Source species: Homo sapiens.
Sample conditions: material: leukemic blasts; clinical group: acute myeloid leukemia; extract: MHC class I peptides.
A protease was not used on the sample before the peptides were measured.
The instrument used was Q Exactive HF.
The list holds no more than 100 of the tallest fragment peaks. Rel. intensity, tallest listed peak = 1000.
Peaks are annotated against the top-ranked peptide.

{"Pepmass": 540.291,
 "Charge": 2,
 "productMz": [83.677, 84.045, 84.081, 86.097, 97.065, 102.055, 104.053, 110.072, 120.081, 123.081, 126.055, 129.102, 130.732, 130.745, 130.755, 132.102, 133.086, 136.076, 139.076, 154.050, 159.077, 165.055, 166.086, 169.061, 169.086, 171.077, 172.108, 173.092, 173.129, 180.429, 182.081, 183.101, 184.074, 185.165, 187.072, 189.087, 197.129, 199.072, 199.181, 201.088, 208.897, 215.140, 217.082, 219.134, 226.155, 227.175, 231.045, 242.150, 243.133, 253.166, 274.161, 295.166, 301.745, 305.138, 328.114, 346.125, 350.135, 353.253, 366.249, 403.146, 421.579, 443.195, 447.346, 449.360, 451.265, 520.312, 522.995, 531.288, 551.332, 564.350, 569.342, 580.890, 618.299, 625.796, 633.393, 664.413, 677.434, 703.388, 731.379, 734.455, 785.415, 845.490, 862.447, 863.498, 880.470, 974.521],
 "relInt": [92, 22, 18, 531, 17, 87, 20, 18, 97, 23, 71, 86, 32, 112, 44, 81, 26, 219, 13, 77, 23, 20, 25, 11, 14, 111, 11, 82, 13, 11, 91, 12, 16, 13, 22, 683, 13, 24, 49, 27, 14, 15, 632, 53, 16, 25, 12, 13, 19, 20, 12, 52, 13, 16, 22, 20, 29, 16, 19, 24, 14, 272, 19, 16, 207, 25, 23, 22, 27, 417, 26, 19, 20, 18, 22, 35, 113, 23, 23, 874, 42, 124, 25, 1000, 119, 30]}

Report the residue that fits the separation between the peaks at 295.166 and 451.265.
Observed 156.099, residue mass 156.101, matched to arginine (R).

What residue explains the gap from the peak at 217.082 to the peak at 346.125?
The observed gap, 129.043, agrees with the residue mass of glutamate (E), 129.043.

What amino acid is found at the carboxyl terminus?
Tyrosine, Y.

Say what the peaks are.
84.045 E-H2O immonium; 86.097 L/I immonium; 102.055 E immonium; 136.076 Y immonium; 159.077 int. EG-CO; 169.061 int. EG-H2O; 182.081 y1; 187.072 int. EG; 189.087 a2; 199.072 b2-H2O; 199.181 int. LL-CO; 217.082 b2; 227.175 int. LL; 295.166 y2; 328.114 b3-H2O; 346.125 b3; 403.146 b4; 451.265 y3; 531.288 precursor-H2O^2; 564.350 y4; 677.434 y5; 734.455 y6; 785.415 b7; 845.490 y7-H2O; 863.498 y7; 974.521 y8-H2O

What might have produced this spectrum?
SEEGLLRLY (confident, 99%)

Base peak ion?
m/z 863.498 is assigned as y7, that is, the last 7 residues (EGLLRLY), charge 1+.

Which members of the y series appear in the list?
y1, y2, y3, y4, y5, y6 and y7.